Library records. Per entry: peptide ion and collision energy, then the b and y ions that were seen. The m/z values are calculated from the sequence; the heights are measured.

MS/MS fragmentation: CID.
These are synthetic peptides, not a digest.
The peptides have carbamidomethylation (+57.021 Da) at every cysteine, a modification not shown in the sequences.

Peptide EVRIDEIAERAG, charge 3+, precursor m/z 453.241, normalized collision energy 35
	{216.614, 1} [y4^2]
	{252.132, 25} [y5^2]
	{303.178, 6} [y3]
	{308.674, 15} [y6^2]
	{371.690, 3} [b6^2]
	{373.196, 6} [y7^2]
	{385.219, 1} [b3]
	{428.232, 16} [b7^2]
	{430.709, 1} [y8^2]
	{432.220, 43} [y4]
	{463.751, 6} [b8^2]
	{503.257, 100} [y5]
	{528.272, 1} [b9^2]
	{565.302, 4} [y10^2]
	{606.323, 2} [b10^2]
	{613.330, 1} [b5]
	{616.341, 5} [y6]
	{641.841, 1} [b11^2]
	{742.373, 12} [b6]
	{855.457, 4} [b7]

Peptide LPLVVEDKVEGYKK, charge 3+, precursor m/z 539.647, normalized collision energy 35
	{211.144, 10} [b2]
	{324.228, 3} [b3]
	{362.205, 5} [y6^2]
	{423.297, 5} [b4]
	{426.253, 7} [y7^2]
	{483.766, 21} [y8^2]
	{495.293, 5} [y4]
	{497.303, 3} [b9^2]
	{522.365, 3} [b5]
	{548.288, 3} [y9^2]
	{561.824, 2} [b10^2]
	{597.822, 29} [y10^2]
	{624.335, 9} [y5]
	{647.356, 31} [y11^2]
	{651.408, 5} [b6]
	{703.898, 100} [y12^2]
	{723.404, 5} [y6]
	{735.914, 14} [b13^2]
	{752.424, 74} [y13^2]
	{766.435, 3} [b7]
	{894.529, 3} [b8]

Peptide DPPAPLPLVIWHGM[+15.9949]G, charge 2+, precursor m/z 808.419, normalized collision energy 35
	{310.140, 10} [b3]
	{381.177, 39} [b4]
	{417.155, 3} [y4]
	{478.230, 1} [b5]
	{513.266, 5} [y9^2]
	{591.314, 17} [b6]
	{603.234, 12} [y5]
	{618.334, 15} [y11^2]
	{653.852, 1} [y12^2]
	{688.366, 3} [b7]
	{697.385, 1} [b13^2]
	{702.379, 65} [y13^2]
	{716.318, 15} [y6]
	{750.905, 65} [y14^2]
	{770.903, 5} [b14^2]
	{801.451, 2} [b8]
	{815.387, 4} [y7]
	{900.519, 10} [b9]
	{928.471, 1} [y8]
	{1013.603, 9} [b10]
	{1025.524, 48} [y9]
	{1138.608, 3} [y10]
	{1199.682, 3} [b11]
	{1235.661, 100} [y11]
	{1306.698, 8} [y12]
	{1403.750, 18} [y13]